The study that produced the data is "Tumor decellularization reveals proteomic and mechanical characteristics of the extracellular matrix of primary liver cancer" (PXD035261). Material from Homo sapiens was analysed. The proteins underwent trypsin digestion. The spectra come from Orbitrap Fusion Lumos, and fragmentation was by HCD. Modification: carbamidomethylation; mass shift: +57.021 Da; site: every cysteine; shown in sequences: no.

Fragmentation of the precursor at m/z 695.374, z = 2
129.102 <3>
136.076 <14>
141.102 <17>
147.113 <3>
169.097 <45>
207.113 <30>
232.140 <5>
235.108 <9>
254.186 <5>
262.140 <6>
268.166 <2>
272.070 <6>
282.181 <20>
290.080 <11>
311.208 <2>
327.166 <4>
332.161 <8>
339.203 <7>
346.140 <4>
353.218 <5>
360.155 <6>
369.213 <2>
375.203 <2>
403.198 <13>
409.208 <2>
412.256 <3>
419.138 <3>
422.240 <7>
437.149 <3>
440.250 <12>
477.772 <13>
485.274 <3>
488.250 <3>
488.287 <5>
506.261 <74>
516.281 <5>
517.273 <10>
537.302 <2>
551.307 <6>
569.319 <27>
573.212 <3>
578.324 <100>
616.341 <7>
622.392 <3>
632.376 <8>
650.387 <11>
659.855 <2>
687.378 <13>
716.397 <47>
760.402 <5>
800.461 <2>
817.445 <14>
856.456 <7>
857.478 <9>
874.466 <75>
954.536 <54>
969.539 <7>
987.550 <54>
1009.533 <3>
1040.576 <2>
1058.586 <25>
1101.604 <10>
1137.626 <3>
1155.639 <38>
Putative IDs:
- AYPAIGTPIPFDK, probability 0.99
Modified residues: none; Formula: C67H100N14O18; Calculated mass: 1388.7340 Da; Intensity explained: 76%; Bonds covered: 11 of 12; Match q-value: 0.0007; Source protein: Collagen alpha-1(X) chain (COL10A1, Q03692); Residues: 561-573; Species: Homo sapiens; Residues whose order the peaks leave open: P8-I9
Labelled peaks: y1 (147.11) | y2 (262.14) | y3 (409.21) | y4 (506.26) | y6 (716.40) | y7 (817.45) | y8 (874.47) | y9 (987.55) | y10 (1058.59) | y11 (1155.64) | y11^2+ (578.32) | y12^2+ (659.86) | b2 (235.11) | b3 (332.16) | b4 (403.20) | b5 (516.28) | y1-H2O (129.10) | y4-H2O (488.25) | y8-H2O (856.46) | y9-H2O (969.54) | y9-H2O^2+ (485.27) | y10-H2O (1040.58) | y11-H2O (1137.63) | y11-H2O^2+ (569.32) | a2 (207.11) | a4 (375.20) | a5 (488.29) | int(PA-CO) (141.10) | int(PA) (169.10) | int(PAI) (282.18) | int(PAIG) (339.20) | int(PFD) (360.16) | int(IGTP) (369.21) | int(PAIGT) (440.25) | int(PAIGTP) (537.30) | imm. Y (136.08)